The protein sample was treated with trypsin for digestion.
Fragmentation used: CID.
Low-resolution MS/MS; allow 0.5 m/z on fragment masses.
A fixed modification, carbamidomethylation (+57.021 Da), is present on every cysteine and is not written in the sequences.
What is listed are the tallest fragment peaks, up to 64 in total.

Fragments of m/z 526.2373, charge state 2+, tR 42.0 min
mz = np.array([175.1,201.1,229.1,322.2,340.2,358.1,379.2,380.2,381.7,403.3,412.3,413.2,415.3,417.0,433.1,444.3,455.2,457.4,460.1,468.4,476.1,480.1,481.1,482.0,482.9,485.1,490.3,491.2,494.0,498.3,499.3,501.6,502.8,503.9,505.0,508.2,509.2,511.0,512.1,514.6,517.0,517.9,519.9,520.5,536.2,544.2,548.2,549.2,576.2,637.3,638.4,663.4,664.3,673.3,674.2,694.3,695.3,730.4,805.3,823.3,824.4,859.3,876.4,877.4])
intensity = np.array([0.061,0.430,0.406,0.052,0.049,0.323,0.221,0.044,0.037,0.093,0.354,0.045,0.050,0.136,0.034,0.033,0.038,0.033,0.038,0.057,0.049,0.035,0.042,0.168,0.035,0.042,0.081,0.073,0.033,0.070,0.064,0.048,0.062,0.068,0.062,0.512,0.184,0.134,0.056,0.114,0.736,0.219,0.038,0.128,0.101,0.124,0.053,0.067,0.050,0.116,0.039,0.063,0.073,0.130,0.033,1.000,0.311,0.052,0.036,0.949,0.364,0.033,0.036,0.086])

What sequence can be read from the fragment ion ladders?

The neutral mass of the precursor (m/z 526.2373, 2+) is 1050.460 Da.

y series, read from the C-terminus, starting from water plus a proton (19.018):
y1 175.1: +156.1 = R
y2 322.2: +147.1 = F
y3 379.2: +57.0 = G
y4 508.2: +129.0 = E
y5 637.3: +129.1 = E
y6 694.3: +57.0 = G
y7 823.3: +129.0 = E
Between the last y ion and the whole peptide (MH+): 228.2 = a gap that could be D + L/I, or E + V, or M + P, or N + N

The b ladder begins at 1.007 (a proton) and is read from the N-terminus:
b2 229.1: +228.1 = a gap that could be D + L/I, or E + V, or M + P, or N + N
b3 358.1: +129.0 = E
b4 415.3: +57.2 = G
b5 544.2: +128.9 = E
b6 673.3: +129.1 = E
b7 730.4: +57.1 = G
b8 877.4: +147.0 = F
(MH+ - H2O) less the final b ion: 156.1 = R

Partial sequence: [228.1 Da]EGEEGFR.

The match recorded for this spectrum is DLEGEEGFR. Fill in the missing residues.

Gap 228.1 -> DL (228.111)
Its calculated mass is 1050.462 Da, and the precursor gives 1050.460.

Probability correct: 99%
Fragment assignments: 175.1 [y1], 201.1 [a2], 229.1 [b2], 322.2 [y2], 340.2 [b3-18], 358.1 [b3], 379.2 [y3], 380.2 [y3 M+1], 403.3 [y7-18^2], 412.3 [y7^2], 415.3 [b4], 490.3 [y4-18], 508.2 [y4], 509.2 [y4 M+1], 517.0 [parent-18^2], 544.2 [b5], 637.3 [y5], 638.4 [y5 M+1], 673.3 [b6], 674.2 [b6 M+1], 694.3 [y6], 695.3 [y6 M+1], 730.4 [b7], 805.3 [y7-18], 823.3 [y7], 824.4 [y7 M+1], 859.3 [b8-18], 877.4 [b8]